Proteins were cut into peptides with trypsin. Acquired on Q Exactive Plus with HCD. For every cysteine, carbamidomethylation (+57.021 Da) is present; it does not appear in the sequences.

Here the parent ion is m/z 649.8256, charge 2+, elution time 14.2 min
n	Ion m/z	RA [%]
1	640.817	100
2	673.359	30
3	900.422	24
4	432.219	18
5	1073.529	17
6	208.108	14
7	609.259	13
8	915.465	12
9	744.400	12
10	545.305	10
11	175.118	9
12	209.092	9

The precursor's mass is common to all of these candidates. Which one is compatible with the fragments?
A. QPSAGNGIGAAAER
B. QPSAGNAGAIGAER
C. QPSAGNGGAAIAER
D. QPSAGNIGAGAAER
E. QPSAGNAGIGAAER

The peptide is QPSAGNAGAIGAER (B). The b and y ions that match come to 4 for A, 7 for B, 4 for C, 4 for D and 5 for E.

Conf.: 0.99
Fragment annotation:
175.12	y1
432.22	y4
545.31	y5
673.36	y7
744.40	y8
915.47	y10
1073.53	y12
208.11	b2-H2O
209.09	b2-NH3
609.26	b7-NH3
640.82	p-H2O 2+